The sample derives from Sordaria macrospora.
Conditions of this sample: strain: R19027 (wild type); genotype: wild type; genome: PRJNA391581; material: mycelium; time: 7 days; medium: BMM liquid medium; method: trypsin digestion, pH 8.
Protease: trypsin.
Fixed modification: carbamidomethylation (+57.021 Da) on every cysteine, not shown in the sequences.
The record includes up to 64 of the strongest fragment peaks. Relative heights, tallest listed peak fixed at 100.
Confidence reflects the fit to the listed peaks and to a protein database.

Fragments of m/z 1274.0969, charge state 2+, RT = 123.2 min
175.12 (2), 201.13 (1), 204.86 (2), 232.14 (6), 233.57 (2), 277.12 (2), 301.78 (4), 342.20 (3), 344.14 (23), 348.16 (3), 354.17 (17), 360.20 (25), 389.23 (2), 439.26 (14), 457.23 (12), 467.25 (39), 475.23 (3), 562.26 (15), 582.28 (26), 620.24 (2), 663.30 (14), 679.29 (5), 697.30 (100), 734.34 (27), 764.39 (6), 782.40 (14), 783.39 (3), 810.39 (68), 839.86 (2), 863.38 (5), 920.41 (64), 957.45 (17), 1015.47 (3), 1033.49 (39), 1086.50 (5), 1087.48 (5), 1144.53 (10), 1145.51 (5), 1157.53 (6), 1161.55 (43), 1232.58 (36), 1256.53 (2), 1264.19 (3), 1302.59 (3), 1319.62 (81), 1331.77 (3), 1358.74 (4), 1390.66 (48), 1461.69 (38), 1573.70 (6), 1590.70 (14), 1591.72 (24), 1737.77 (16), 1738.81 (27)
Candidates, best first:
- [Gln->pyro-Glu]-QELLDDIFEAASAQLGEATSDQGR (prob. 0.99)
Modified residues: cyclisation to pyroglutamate on the N-terminus
Molecular formula: C107H167N29O43
Monoisotopic mass: 2546.1773 Da
Precursor mass error: +0.8 ppm
Matched intensity: 85%
Bonds covered: 21 of 23
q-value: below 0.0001
Species: Sordaria macrospora
Measured neutral mass: 2546.179 Da
Order not shown by the fragments: Q1-L3
Fragment annotation: 175.12 is y1 | 232.14 is y2 | 277.12 is internal FE | 342.20 is internal LLD | 344.14 is internal LDD | 348.16 is internal FEA | 354.17 is b3 | 360.20 is y3 | 439.26 is a4 | 457.23 is internal LLDD | 467.25 is b4 | 475.23 is y4 | 562.26 is y5 | 582.28 is b5 | 663.30 is y6 | 679.29 is b6-H2O | 697.30 is b6 | 734.34 is y7 | 810.39 is b7 | 863.38 is y8 | 920.41 is y9 | 957.45 is b8 | 1015.47 is y10-H2O | 1033.49 is y10 | 1086.50 is b9 | 1144.53 is y11-NH3 | 1157.53 is b10 | 1161.55 is y11 | 1232.58 is y12 | 1302.59 is y13-NH3 | 1319.62 is y13 | 1390.66 is y14 | 1461.69 is y15 | 1573.70 is y16-NH3